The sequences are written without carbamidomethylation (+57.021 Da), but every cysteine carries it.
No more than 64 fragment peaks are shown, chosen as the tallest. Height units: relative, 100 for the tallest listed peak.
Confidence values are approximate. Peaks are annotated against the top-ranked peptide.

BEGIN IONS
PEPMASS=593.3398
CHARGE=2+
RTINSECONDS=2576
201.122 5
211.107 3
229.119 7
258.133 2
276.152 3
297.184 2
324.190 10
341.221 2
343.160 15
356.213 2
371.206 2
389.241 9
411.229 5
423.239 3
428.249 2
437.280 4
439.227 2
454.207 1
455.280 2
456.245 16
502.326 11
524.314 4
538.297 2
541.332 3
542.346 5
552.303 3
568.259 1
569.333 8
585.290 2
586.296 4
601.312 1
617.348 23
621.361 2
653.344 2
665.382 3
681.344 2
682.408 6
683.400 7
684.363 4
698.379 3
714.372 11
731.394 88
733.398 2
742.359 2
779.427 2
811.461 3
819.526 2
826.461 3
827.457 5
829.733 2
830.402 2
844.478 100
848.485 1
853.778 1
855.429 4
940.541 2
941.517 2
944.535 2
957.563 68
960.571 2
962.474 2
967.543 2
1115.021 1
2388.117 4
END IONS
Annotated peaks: y2 (276.152); y3 (389.241); y4 (502.326); y5 (617.348); y6 (731.394); y7 (844.478); y8 (957.563); b2 (229.119); b4 (455.280); b5 (569.333); b6 (684.363); y6-NH3 (714.372); y7-H2O (826.461); y7-NH3 (827.457); y8-NH3 (940.541); b2-H2O (211.107); b3-H2O (324.190); b4-H2O (437.280); b5-NH3 (552.303); b7-H2O (779.427); a2 (201.122); a5 (541.332); int. ILN (341.221); int. LND (343.160); int. ILND (456.245)
Candidates: {"EVILNDLLEK": "almost certain"}
Chemical formula: C53H92N12O18
Calculated monoisotopic mass: 1184.6653 Da
Error: -0.2 ppm
Backbone bonds with an ion: 7 of 9
Precursor neutral mass: 1184.665 Da

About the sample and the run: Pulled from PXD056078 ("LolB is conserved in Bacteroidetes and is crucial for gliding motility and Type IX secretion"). Origin (species): Flavobacterium johnsoniae. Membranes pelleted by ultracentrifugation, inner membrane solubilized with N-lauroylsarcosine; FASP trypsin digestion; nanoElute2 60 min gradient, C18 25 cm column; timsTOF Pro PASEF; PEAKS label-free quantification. Protease: trypsin. Spectra from timsTOF Pro.